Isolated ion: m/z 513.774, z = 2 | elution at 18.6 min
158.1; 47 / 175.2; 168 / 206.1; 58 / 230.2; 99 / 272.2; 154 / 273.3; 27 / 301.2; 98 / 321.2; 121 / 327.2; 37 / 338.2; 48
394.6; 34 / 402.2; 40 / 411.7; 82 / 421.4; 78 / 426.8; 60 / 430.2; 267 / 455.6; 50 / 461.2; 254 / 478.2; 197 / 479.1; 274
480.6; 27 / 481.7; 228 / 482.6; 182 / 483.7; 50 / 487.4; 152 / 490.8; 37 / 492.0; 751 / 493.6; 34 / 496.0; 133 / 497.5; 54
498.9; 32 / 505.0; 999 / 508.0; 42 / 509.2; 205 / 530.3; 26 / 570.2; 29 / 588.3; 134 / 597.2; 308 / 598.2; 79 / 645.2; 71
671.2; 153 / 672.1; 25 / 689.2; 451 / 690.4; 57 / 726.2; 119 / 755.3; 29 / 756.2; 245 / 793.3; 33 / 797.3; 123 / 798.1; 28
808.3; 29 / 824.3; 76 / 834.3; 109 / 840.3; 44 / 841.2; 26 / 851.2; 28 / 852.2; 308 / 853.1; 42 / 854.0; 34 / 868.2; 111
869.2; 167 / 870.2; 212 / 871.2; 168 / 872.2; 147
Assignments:
175.2 → y1
338.2 → y2
597.2 → y5
726.2 → y6
301.2 → b1
430.2 → b2
487.4 → b3
588.3 → b4
689.2 → b5
852.2 → b6
158.1 → y1-NH3
321.2 → y2-NH3
570.2 → b4-H2O
834.3 → b6-H2O
402.2 → a2
505.0 → precursor-H2O^2
598.2 → y5 isotope
690.4 → b5 isotope
853.1 → b6 isotope
Shortlist: {"[+229.1629]-AEGTTYR": "99%"}
PTMs: a TMT 6/10/11-plex tag on the N-terminus
Formula: C41[13C]4H72N11[15N]O15
Theoretical neutral mass: 1025.5345 Da
Explained intensity: 42%
Cleavages seen: 6 of 6
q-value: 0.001
Source protein: AP-3 complex subunit delta-1 (Ap3d1, O54774)
Residues whose order the peaks leave open: none

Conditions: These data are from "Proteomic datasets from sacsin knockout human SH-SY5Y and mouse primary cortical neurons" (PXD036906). Derived from Mus musculus. The protein sample was treated with trypsin for digestion. Fragmentation | CID. Fragments were measured at unit resolution, so match them within 0.5 m/z.